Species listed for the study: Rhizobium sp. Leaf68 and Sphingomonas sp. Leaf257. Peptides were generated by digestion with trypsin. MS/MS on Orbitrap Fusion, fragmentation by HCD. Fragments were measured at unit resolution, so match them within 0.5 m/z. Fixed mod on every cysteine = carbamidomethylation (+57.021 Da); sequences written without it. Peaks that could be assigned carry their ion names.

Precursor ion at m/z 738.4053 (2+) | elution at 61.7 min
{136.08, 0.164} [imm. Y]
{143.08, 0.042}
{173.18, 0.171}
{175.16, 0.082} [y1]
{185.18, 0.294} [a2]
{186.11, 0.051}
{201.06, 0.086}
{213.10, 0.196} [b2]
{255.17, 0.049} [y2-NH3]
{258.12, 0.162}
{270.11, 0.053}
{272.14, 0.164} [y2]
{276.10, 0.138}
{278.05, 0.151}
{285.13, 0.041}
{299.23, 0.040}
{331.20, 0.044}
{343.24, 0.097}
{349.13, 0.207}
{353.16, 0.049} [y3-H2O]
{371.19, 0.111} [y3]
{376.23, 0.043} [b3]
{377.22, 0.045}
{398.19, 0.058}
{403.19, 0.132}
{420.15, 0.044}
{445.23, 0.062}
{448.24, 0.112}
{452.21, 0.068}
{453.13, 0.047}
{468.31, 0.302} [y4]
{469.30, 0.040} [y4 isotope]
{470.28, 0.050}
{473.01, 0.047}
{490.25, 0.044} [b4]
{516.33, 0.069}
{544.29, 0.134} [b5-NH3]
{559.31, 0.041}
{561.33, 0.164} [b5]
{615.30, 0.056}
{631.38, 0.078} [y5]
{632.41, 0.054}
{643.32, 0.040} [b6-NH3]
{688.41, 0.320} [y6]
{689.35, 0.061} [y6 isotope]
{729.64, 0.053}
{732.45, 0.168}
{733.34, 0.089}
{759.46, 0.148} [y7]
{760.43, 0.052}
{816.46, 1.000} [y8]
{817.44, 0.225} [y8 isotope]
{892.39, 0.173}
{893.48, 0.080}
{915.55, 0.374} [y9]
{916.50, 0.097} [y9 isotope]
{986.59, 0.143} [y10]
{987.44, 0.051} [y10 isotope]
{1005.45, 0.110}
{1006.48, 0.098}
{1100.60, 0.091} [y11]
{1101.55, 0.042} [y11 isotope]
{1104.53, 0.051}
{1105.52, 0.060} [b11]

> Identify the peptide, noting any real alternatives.
LVYNAVGAGYPVPR (0.99)